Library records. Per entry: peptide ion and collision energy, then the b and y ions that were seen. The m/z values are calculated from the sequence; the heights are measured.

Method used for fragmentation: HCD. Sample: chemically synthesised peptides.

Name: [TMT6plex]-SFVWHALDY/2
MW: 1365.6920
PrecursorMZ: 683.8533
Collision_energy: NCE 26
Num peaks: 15
182.081 30 y1+
297.108 80 y2+
410.192 20 y3+
443.742 629 b5++
464.271 20 b2+
479.261 939 b6++
481.229 20 y4+
535.803 470 b7++
563.339 150 b3+
593.316 999 b8++
618.288 90 y5+
749.418 330 b4+
804.367 50 y6+
886.477 160 b5+
957.514 60 b6+

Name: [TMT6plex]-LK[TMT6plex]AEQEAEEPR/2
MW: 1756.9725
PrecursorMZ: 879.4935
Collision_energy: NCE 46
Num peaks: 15
175.119 529 y1+
272.172 999 y2+
343.254 170 b1+
401.214 70 y3+
514.829 100 b5++
579.350 220 b6++
601.294 90 y5+
614.869 40 b7++
700.512 70 b2+
771.549 40 b3+
858.395 50 y7+
900.592 70 b4+
1058.475 30 y9+
1157.693 60 b6+
1583.868 30 b10+

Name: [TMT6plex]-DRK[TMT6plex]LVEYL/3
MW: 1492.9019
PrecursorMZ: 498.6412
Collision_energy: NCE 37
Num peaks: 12
132.102 714 y1+
251.153 178 b2++
295.165 571 y2+
345.197 357 b1+
429.782 107 b3++
486.324 214 b4++
501.298 71 b2+
535.858 285 b5++
575.363 285 y7++
600.379 999 b6++
681.911 178 b7++
993.618 36 y6+

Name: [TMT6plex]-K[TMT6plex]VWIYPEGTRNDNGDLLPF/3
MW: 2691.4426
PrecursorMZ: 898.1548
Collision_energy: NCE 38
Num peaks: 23
166.086 30 y1+
263.139 999 y2+
294.218 50 b1++
343.752 120 b2++
376.223 20 y3+
436.792 350 b3++
493.334 220 b4++
574.865 170 b5++
587.428 200 b1+
686.497 110 b2+
687.913 30 b7++
716.424 10 b8++
844.998 20 b10++
872.576 100 b3+
959.533 100 b12++
985.660 90 b4+
1016.554 10 b13++
1102.579 569 b15++
1148.723 60 b5+
1159.121 70 b16++
1215.663 30 b17++
1374.819 20 b7+
1544.734 10 y14+

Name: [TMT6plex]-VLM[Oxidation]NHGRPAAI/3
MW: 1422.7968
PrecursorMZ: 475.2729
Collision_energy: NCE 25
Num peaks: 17
132.102 400 y1+
203.139 130 y2+
329.239 90 b1+
361.209 430 y7++
371.229 140 y4+
418.230 90 y8++
420.734 350 b5++
442.323 240 b2+
527.295 130 b7++
548.290 60 y10++
584.352 999 y6+
589.358 140 b3+
611.340 180 b9++
646.858 529 b10++
703.401 150 b4+
721.410 150 y7+
835.453 70 y8+

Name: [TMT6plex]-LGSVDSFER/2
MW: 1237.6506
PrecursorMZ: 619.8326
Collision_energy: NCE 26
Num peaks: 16
175.119 410 y1+
304.162 10 y2+
343.254 180 b1+
400.276 30 b2+
451.230 10 y3+
487.308 40 b3+
538.262 999 y4+
586.376 60 b4+
653.289 30 y5+
701.403 779 b5+
752.357 10 y6+
788.435 90 b6+
839.389 20 y7+
896.411 140 y8+
935.504 80 b7+
1064.546 180 b8+

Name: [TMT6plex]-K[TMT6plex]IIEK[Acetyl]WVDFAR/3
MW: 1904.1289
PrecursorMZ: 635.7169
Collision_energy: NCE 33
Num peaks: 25
175.119 340 y1+
246.156 30 y2+
294.218 170 b1++
350.760 320 b2++
393.224 999 y3+
407.302 350 b3++
471.823 330 b4++
482.256 20 y7++
508.251 100 y4+
556.876 519 b5++
587.428 40 b1+
607.320 130 y5+
649.915 250 b6++
699.450 140 b7++
756.963 789 b8++
793.399 140 y6+
813.596 30 b3+
830.497 30 b9++
866.016 60 b10++
942.639 20 b4+
963.505 90 y7+
1092.547 100 y8+
1112.744 20 b5+
1205.631 40 y9+
1318.715 20 y10+

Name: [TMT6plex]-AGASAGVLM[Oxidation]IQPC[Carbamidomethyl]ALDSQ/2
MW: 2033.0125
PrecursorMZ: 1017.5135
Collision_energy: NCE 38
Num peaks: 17
147.076 140 y1+
234.108 180 y2+
301.207 80 b1+
358.229 80 b2+
429.266 220 b3+
462.219 40 y4+
516.298 230 b4+
533.257 30 y5+
587.335 250 b5+
644.357 639 b6+
693.287 20 y6+
743.425 999 b7+
790.340 230 y7+
856.509 809 b8+
1003.544 500 b9+
1116.628 170 b10+
1244.687 180 b11+

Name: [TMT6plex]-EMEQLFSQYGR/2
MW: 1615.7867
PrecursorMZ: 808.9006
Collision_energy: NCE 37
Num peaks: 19
175.119 370 y1+
232.140 120 y2+
359.213 629 b1+
395.204 160 y3+
490.253 280 b2+
523.262 50 y4+
610.294 180 y5+
619.296 450 b3+
747.354 999 b4+
757.363 270 y6+
860.439 679 b5+
870.447 150 y7+
998.505 260 y8+
1007.507 210 b6+
1094.539 140 b7+
1127.548 180 y9+
1222.598 80 b8+
1258.589 310 y10+
1442.682 150 b10+

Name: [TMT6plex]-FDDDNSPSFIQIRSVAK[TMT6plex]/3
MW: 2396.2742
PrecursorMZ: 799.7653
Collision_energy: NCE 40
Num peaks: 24
376.276 789 y1+
377.239 320 b1+
447.313 799 y2+
451.803 80 y6++
492.266 709 b2+
546.381 320 y3+
572.374 70 y8++
607.292 799 b3+
633.413 649 y4+
645.908 70 y9++
722.319 999 b4+
737.951 380 y11++
781.467 190 y12++
789.514 90 y5+
836.362 500 b5+
838.488 340 y13++
896.002 140 y14++
902.598 90 y6+
923.394 709 b6+
953.515 90 y15++
1011.029 60 y16++
1030.657 110 y7+
1107.479 250 b8+
1254.548 200 b9+

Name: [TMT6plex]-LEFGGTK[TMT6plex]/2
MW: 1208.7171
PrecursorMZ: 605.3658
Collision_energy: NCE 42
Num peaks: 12
343.254 809 b1+
376.276 679 y1+
472.297 999 b2+
477.323 240 y2+
534.345 290 y3+
591.366 809 y4+
619.365 310 b3+
676.387 170 b4+
733.408 180 b5+
738.435 440 y5+
834.456 90 b6+
867.477 270 y6+